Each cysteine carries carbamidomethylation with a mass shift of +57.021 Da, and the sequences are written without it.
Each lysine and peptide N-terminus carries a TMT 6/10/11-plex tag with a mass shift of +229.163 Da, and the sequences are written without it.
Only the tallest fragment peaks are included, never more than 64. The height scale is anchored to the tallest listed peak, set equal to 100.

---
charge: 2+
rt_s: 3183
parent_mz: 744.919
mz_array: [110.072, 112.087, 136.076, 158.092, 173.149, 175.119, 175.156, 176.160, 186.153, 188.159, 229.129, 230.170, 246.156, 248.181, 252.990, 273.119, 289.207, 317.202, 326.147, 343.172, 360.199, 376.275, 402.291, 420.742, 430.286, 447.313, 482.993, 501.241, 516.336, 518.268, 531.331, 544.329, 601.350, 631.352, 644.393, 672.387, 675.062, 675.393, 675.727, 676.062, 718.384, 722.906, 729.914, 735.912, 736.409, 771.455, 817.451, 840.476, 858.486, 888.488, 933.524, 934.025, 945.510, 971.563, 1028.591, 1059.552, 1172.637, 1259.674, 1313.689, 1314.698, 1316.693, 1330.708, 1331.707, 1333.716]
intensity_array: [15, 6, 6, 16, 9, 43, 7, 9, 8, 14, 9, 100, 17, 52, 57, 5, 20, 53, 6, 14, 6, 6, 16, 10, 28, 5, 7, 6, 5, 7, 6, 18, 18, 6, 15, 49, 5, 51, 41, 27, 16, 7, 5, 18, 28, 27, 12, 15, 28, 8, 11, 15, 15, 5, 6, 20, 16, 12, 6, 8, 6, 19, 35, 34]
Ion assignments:
  175.12 y1 +R
  246.16 y2 +A
  360.20 y3 +N
  518.27 y5 +GT
  631.35 y6 +L
  718.38 y7 +S
  817.45 y8 +V
  888.49 y9 +A
  945.51 y10 +G
  1059.55 y11 +N
  1172.64 y12 +L
  317.20 b1 +S
  430.29 b2 +L
  544.33 b3 +N
  601.35 b4 +G
  672.39 b5 +A
  771.46 b6 +V
  858.49 b7 +S
  971.56 b8 +L
  1028.59 b9 +G
  158.09 y1-NH3
  229.13 y2-NH3
  343.17 y3-NH3
  501.24 y5-NH3
  840.48 b7-H2O
  289.21 a1
  402.29 a2
  516.34 a3
  644.39 a5
  735.91 parent-H2O++
  736.41 parent-NH3++
  273.12 GTN internal
  112.09 Imm-R-NH3
  230.17 tag ion
Match: SLNGAVSLGTNAR, 99%
Chemical formula: C59[13C]4H110N19[15N]O21 | Calculated mass: 1487.8259 Da | Explained intensity: 57% | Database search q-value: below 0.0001 | From protein: Activity-dependent neuroprotector homeobox protein (Adnp, Q9Z103) | Species: Mus musculus | Residues whose order the peaks leave open: none

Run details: Sampled organism(s): Mus musculus. Conditions of this sample: material: CD4+ T cell blasts; extract: streptavidin affinity purification; mixed: p110δ-AviTag vs control pull-down, unstimulated vs TCR-stimulated. Peptides were produced with trypsin as the protease. Note that the data were acquired on Q Exactive Plus with HCD fragmentation.